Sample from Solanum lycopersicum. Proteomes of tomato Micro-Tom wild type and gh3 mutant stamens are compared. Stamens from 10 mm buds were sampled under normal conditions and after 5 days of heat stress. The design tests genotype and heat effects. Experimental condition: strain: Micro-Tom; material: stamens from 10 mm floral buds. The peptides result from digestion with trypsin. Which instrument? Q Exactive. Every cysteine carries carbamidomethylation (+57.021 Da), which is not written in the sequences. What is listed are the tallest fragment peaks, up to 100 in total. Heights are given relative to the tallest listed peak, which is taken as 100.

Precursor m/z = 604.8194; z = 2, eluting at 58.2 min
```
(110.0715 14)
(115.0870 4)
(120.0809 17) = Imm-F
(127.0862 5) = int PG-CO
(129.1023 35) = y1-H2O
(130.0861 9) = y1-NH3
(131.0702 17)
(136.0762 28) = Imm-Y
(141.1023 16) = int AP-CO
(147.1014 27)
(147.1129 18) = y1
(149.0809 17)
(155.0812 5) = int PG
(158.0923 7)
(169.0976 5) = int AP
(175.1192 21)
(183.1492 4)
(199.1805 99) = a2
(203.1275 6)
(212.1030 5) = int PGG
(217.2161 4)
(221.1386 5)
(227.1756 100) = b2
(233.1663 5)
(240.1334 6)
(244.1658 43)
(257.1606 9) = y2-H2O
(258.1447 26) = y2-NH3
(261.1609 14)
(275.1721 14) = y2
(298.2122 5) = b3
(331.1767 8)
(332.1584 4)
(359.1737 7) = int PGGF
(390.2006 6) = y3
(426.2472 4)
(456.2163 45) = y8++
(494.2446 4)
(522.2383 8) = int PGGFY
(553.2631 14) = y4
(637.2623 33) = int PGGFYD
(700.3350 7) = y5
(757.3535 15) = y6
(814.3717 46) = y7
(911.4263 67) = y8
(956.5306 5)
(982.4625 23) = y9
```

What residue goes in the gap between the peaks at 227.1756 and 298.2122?
Subtraction gives 71.0366, which matches the residue mass of alanine (A) (71.0371).

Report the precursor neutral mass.
1207.624 Da, found by subtracting 1.00728 from the m/z and multiplying the difference by 2.

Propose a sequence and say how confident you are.
ILAPGGFYDQK - 0.99